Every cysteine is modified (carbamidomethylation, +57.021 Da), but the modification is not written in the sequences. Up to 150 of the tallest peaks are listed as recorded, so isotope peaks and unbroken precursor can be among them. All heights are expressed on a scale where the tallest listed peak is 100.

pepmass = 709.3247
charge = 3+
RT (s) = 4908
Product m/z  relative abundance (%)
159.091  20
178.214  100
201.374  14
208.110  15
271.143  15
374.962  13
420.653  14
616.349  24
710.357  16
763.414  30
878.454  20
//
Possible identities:
1) SDWEVK(gg)EEMDFPQLMK (confidence 0.60)
Precursor neutral mass: 2124.952 Da
Peak labels: [(159.091, "immonium W"), (616.349, "y5"), (763.414, "y6"), (878.454, "y7")]

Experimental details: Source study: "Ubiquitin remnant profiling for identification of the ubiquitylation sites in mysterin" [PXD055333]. Sample origin: Homo sapiens. Experimental condition: strain: HEK293T; material: cells; genotype: mysterin ATPase mutant (K2426A/K2775A) overexpression; extract: K-ε-GG ubiquitin remnant peptide enrichment. Proteolytic enzyme: trypsin. Peptides were fragmented with HCD and the spectra were recorded on Orbitrap Fusion Lumos.